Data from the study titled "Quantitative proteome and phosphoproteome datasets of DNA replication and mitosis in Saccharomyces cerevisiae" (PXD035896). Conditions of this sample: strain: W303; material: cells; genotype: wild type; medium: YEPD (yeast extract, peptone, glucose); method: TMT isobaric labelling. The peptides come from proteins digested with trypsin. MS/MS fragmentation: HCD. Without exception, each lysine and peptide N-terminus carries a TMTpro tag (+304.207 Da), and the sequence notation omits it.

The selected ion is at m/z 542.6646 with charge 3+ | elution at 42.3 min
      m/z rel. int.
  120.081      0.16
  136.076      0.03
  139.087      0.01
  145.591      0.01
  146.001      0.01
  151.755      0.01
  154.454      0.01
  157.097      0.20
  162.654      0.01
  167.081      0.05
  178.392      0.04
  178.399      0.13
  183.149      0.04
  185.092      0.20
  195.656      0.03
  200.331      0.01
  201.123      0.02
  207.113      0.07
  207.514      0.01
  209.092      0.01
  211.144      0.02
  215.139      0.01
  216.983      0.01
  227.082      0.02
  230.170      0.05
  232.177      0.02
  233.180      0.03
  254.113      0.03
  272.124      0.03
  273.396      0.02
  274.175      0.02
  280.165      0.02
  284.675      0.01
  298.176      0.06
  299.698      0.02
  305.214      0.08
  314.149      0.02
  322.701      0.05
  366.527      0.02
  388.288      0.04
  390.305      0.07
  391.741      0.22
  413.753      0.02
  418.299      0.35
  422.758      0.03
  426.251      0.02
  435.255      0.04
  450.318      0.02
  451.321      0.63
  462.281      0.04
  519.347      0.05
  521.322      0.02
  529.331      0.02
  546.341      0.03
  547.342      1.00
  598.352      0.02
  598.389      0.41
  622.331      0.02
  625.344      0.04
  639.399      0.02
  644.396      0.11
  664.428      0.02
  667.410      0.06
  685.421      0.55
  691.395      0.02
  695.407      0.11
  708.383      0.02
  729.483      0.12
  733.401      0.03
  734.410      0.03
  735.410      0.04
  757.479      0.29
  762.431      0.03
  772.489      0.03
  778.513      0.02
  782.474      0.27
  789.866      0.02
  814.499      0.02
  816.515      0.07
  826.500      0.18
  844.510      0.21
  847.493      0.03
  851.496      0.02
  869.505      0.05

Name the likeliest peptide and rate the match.
  IEPLSPSFK (confident, 99%)

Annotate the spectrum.
  547.342 b2
  451.321 y1
  685.421 y3
  598.389 y2
  418.299 b1
  757.479 b4
  782.474 y4
  391.741 y4²⁺
  844.510 b5
  185.092 internal SP
  157.097 internal SP-CO
  826.500 b5-H2O
  120.081 imm F
  729.483 a4
  644.396 b3
  305.214 tag ion
  816.515 a5
  390.305 a1
  298.176 internal PLS
  667.410 y3-H2O
  519.347 a2
  167.081 internal SP-H2O
  869.505 y5
  183.149 internal PL-CO
  435.255 y5²⁺
  272.124 internal SPS
  254.113 internal SPS-H2O
  529.331 b2-H2O
  299.698 y2²⁺
  211.144 internal PL
  201.123 internal LS
  280.165 internal PLS-H2O
  851.496 y5-H2O
  426.251 y5-H2O²⁺